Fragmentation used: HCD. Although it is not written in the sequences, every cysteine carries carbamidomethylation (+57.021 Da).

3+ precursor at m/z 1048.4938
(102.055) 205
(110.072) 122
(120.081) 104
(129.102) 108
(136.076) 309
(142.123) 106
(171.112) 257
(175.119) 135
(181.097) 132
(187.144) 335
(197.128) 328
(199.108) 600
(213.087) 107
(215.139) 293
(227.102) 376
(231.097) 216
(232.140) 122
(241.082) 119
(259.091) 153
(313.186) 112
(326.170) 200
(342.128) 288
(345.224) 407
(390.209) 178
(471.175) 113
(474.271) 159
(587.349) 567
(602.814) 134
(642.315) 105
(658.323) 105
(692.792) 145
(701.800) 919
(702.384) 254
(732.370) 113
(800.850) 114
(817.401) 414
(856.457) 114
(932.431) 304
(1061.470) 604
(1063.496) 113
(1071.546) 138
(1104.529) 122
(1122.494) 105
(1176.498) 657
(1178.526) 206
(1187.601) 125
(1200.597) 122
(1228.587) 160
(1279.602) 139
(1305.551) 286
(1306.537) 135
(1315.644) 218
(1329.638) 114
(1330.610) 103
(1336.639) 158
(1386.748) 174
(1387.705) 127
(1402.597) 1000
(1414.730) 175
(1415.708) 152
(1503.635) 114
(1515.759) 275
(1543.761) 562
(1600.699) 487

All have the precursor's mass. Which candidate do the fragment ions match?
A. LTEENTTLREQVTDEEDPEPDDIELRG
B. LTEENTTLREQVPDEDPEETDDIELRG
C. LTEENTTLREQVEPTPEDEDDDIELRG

LTEENTTLREQVEPTPEDEDDDIELRG (C). Compare the matched b and y ions: 13 for A, 12 for B and 22 for C.

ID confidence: 99%
Peak identities:
mz,ion
102.06,Imm-E
171.11,internal-PT-CO
181.10,internal-PT-H2O
187.14,a2
197.13,b2-H2O
199.11,internal-PT
213.09,internal-TE-H2O
215.14,b2
227.10,internal-EP
231.10,internal-TE
232.14,y2
241.08,internal-EE-H2O
259.09,internal-EE
326.17,b3-H2O
342.13,internal-PED
345.22,y3
471.18,internal-PEDE
474.27,y4
587.35,y5
658.32,b11^2
692.79,y12-H2O^2
701.80,y12^2
702.38,y6
800.85,y14^2
817.40,y7
932.43,y8
1061.47,y9
1176.50,y10
1187.60,b10
1228.59,y21^2
1305.55,y11
1315.64,b11
1402.60,y12
1414.73,b12
1503.64,y13
1515.76,a13
1543.76,b13
1600.70,y14